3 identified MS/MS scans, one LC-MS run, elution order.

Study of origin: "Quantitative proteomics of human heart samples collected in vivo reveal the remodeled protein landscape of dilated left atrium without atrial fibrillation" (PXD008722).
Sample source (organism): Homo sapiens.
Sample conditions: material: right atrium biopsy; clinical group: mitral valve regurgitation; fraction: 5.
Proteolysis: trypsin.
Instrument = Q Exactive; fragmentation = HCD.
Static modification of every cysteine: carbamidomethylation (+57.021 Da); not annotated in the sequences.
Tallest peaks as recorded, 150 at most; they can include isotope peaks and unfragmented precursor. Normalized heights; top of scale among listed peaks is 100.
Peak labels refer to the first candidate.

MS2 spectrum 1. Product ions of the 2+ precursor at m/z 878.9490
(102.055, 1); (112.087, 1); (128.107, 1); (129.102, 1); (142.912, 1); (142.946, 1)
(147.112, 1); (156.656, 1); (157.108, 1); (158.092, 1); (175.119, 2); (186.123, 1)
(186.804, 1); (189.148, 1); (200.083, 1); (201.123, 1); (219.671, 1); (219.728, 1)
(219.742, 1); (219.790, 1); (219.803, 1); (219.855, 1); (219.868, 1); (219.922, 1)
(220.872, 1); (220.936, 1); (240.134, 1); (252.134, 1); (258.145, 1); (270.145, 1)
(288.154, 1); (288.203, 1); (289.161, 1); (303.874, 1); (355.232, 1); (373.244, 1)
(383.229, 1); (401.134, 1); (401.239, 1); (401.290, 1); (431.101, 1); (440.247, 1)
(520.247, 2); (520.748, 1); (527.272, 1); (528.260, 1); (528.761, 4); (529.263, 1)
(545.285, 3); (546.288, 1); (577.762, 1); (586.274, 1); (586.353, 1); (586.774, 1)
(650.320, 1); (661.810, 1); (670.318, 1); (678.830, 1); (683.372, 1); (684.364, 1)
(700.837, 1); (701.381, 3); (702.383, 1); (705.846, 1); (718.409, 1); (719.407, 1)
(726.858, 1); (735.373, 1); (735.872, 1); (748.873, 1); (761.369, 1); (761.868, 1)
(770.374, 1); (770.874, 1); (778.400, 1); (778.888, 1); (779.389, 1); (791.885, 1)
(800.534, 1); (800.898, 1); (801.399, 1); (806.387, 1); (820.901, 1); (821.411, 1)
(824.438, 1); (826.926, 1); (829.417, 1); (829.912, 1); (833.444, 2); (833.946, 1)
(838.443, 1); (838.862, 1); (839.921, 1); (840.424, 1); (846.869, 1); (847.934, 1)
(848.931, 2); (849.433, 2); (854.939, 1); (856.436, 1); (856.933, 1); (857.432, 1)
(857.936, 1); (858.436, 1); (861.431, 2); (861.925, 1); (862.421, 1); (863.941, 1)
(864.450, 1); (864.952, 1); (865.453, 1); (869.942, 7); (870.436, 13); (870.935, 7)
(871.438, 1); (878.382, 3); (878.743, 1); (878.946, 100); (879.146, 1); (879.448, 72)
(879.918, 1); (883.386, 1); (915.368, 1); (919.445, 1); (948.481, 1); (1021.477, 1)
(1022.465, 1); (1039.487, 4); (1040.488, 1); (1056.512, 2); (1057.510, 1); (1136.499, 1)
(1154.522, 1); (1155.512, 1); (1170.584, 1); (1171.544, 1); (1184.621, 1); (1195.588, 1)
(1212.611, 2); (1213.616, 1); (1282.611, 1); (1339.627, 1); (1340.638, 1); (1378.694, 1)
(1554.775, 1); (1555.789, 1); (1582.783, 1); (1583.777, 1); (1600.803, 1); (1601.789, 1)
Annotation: 175.119 = y1, 288.203 = y2, 545.285 = y4, 838.443 = y6, 1171.544 = y8, 586.274 = y8 2+, 650.320 = y9 2+, 678.830 = y10 2+, 735.373 = y11 2+, 778.888 = y12 2+, 829.417 = y13 2+, 201.123 = b2, 288.154 = b3, 401.239 = b4, 586.353 = b6, 701.381 = b7, 919.445 = b8, 1056.512 = b9, 528.761 = b9 2+, 1212.611 = b10, 1582.783 = b13, 791.885 = b13 2+, 157.108 = y1-H2O, 158.092 = y1-NH3, 527.272 = y4-H2O, 528.260 = y4-NH3, 1154.522 = y8-NH3, 577.762 = y8-NH3 2+, 1282.611 = y9-NH3, 1339.627 = y10-NH3, 670.318 = y10-NH3 2+, 726.858 = y11-NH3 2+, 770.374 = y12-NH3 2+, 820.901 = y13-NH3 2+, 270.145 = b3-H2O, 383.229 = b4-H2O, 440.247 = b5-H2O, 683.372 = b7-H2O, 684.364 = b7-NH3, 1039.487 = b9-NH3, 520.247 = b9-NH3 2+, 1195.588 = b10-NH3, 373.244 = a4, 1184.621 = a10, 1554.775 = a13, 869.942 = precursor-H2O 2+, 870.436 = precursor-NH3 2+, 878.946 = precursor 2+, 186.123 = internal GK, 240.134 = internal SLG-H2O, 258.145 = internal SLG, 112.087 = Imm-R-NH3, 520.748 = b9-NH3 2+ isotope, 529.263 = b9 2+ isotope, 546.288 = y4 isotope, 586.774 = y8 2+ isotope, 702.383 = b7 isotope, 735.872 = y11 2+ isotope, 770.874 = y12-NH3 2+ isotope, 779.389 = y12 2+ isotope, 829.912 = y13 2+ isotope, 870.935 = precursor-NH3 2+ isotope, 871.438 = precursor-NH3 2+ 2nd isotope, 879.448 = precursor 2+ isotope, 1040.488 = b9-NH3 isotope, 1057.510 = b9 isotope, 1213.616 = b10 isotope, 1340.638 = y10-NH3 isotope, 1555.789 = a13 isotope, 1583.777 = b13 isotope
First choice: VTSLGKDW(diox)HRPCLR - 90%
Formula: C75H121N25O22S
Precursor error: -0.2 ppm
Matched intensity: 87%
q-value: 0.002

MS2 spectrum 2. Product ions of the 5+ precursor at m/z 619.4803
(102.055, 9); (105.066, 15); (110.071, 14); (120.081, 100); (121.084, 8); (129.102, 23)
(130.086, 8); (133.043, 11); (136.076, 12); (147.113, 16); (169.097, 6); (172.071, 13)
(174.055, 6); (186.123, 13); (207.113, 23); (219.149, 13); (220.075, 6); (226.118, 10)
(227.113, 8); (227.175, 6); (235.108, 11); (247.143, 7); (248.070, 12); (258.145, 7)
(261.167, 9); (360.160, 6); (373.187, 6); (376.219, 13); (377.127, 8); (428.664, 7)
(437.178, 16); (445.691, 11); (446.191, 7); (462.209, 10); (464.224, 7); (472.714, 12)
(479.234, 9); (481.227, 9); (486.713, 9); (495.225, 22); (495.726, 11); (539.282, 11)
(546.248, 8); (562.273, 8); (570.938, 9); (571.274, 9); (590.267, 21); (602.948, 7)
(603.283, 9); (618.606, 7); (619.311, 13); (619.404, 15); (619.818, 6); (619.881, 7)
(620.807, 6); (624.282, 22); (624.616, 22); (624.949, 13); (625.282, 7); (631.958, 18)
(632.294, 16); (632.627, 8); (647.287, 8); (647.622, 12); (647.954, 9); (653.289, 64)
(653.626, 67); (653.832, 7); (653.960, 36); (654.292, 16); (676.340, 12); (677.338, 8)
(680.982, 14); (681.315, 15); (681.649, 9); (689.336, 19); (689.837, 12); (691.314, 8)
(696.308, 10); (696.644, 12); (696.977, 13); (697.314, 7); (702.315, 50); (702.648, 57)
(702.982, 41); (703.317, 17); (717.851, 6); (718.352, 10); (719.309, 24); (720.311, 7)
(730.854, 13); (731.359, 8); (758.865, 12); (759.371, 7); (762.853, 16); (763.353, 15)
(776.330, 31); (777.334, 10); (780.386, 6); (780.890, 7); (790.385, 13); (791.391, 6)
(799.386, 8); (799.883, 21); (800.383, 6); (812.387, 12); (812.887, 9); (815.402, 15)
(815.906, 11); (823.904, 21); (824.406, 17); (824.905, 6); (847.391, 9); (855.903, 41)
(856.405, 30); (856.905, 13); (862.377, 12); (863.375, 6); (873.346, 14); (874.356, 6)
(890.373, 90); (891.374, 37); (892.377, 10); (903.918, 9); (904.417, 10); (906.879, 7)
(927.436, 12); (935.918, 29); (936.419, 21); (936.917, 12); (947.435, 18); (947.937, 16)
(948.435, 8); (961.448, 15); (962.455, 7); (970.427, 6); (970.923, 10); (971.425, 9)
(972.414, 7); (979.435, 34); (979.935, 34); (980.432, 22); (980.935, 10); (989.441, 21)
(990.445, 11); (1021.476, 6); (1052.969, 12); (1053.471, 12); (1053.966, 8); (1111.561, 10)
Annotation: 147.113 = y1, 376.219 = y3, 539.282 = y4, 676.340 = y5, 226.118 = y5 3+, 790.385 = y6, 927.436 = y7, 464.224 = y7 2+, 1111.561 = y9, 689.336 = y11 2+, 762.853 = y12 2+, 812.387 = y13 2+, 855.903 = y14 2+, 570.938 = y14 3+, 935.918 = y15 2+, 624.282 = y15 3+, 979.435 = y16 2+, 653.289 = y16 3+, 1052.969 = y17 2+, 702.315 = y17 3+, 462.209 = b3, 590.267 = b4, 719.309 = b5, 360.160 = b5 2+, 776.330 = b6, 890.373 = b7, 445.691 = b7 2+, 989.441 = b8, 495.225 = b8 2+, 129.102 = y1-H2O, 130.086 = y1-NH3, 258.145 = y2-NH3, 730.854 = y12-CH4SO 2+, 780.386 = y13-CH4SO 2+, 823.904 = y14-CH4SO 2+, 847.391 = y14-NH3 2+, 903.918 = y15-CH4SO 2+, 947.435 = y16-CH4SO 2+, 970.427 = y16-H2O 2+, 970.923 = y16-NH3 2+, 227.113 = b2-NH3, 873.346 = b7-NH3, 437.178 = b7-NH3 2+, 972.414 = b8-NH3, 486.713 = b8-NH3 2+, 562.273 = a4, 691.314 = a5, 862.377 = a7, 961.448 = a8, 172.071 = internal GN, 207.113 = internal FS-CO, 219.149 = internal VF-CO, 220.075 = internal SC-CO, 235.108 = internal FS, 247.143 = internal VF, 248.070 = internal SC, 102.055 = Imm-E, 110.071 = Imm-H, 120.081 = Imm-F, 133.043 = Imm-C(cam), 136.076 = Imm-Y, 121.084 = Imm-F isotope, 446.191 = b7 2+ isotope, 495.726 = b8 2+ isotope, 571.274 = y14 3+ isotope, 624.616 = y15 3+ isotope, 624.949 = y15 3+ 2nd isotope, 625.282 = y15 3+ 3rd isotope, 653.626 = y16 3+ isotope, 653.960 = y16 3+ 2nd isotope, 654.292 = y16 3+ 3rd isotope, 677.338 = y5 isotope, 689.837 = y11 2+ isotope, 702.648 = y17 3+ isotope, 702.982 = y17 3+ 2nd isotope, 703.317 = y17 3+ 3rd isotope, 720.311 = b5 isotope, 731.359 = y12-CH4SO 2+ isotope, 763.353 = y12 2+ isotope, 777.334 = b6 isotope, 780.890 = y13-CH4SO 2+ isotope, 791.391 = y6 isotope, 812.887 = y13 2+ isotope, 824.406 = y14-CH4SO 2+ isotope, 824.905 = y14-CH4SO 2+ 2nd isotope, 856.405 = y14 2+ isotope, 856.905 = y14 2+ 2nd isotope, 863.375 = a7 isotope, 874.356 = b7-NH3 isotope, 891.374 = b7 isotope, 892.377 = b7 2nd isotope, 904.417 = y15-CH4SO 2+ isotope, 936.419 = y15 2+ isotope, 936.917 = y15 2+ 2nd isotope, 947.937 = y16-CH4SO 2+ isotope, 948.435 = y16-CH4SO 2+ 2nd isotope, 962.455 = a8 isotope, 971.425 = y16-NH3 2+ isotope, 979.935 = y16 2+ isotope, 980.432 = y16 2+ 2nd isotope, 980.935 = y16 2+ 3rd isotope, 990.445 = b8 isotope, 1053.471 = y17 2+ isotope, 1053.966 = y17 2+ 2nd isotope
First choice: SRW(diox)QEGNVFSCSVM(ox)HEALHNHYTQK - 90%
Formula: C131H193N41O43S2
Precursor error: +1.1 ppm
Matched intensity: 80%
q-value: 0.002

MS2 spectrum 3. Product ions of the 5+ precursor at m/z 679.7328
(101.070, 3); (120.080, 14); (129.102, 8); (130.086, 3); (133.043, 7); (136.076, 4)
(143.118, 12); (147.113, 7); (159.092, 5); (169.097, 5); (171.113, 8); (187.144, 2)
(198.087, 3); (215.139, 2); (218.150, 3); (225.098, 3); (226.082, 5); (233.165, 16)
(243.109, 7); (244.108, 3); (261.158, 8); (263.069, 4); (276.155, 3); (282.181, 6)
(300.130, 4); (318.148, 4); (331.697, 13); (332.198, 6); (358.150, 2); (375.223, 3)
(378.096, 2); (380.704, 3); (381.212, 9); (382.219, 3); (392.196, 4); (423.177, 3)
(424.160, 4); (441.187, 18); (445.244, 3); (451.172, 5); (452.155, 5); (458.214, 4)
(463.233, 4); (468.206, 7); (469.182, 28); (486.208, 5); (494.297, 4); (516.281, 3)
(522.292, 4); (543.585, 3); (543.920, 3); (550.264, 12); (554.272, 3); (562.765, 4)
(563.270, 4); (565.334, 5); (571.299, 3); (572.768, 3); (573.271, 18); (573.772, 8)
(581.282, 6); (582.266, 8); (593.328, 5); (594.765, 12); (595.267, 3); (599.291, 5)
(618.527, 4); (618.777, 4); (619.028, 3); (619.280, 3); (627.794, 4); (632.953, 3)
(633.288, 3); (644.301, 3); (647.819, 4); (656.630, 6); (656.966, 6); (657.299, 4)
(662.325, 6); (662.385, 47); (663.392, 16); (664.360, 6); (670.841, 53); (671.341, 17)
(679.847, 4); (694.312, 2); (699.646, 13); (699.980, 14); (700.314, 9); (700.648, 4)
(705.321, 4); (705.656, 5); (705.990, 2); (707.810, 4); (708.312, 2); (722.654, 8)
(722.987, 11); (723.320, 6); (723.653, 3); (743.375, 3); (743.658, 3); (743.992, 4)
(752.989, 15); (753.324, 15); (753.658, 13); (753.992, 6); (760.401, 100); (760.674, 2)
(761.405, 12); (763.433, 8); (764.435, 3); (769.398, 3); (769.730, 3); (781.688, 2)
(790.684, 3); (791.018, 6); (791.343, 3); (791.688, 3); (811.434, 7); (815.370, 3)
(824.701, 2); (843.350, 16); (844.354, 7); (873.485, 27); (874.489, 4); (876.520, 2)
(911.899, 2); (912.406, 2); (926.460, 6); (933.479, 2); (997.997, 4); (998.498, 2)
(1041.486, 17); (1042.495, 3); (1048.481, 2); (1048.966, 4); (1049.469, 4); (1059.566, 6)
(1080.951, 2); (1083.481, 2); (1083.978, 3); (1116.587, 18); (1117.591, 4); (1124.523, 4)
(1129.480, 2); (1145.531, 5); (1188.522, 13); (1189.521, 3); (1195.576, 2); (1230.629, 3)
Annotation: 147.113 = y1, 218.150 = y2, 381.212 = y3, 494.297 = y4, 565.334 = y5, 662.385 = y6, 331.697 = y6 2+, 763.433 = y7, 876.520 = y8, 261.158 = b2, 129.102 = y1-H2O, 130.086 = y1-NH3, 233.165 = a2, 120.080 = Imm-F, 133.043 = Imm-C(cam), 136.076 = Imm-Y, 332.198 = y6 2+ isotope, 382.219 = y3 isotope, 663.392 = y6 isotope, 764.435 = y7 isotope
First choice: LFPPSADYPDLRKHNNCMAECLTPAIYAK selected as M+2 - 90%
Formula: C150H230N40O44S3
Matched intensity: 17%
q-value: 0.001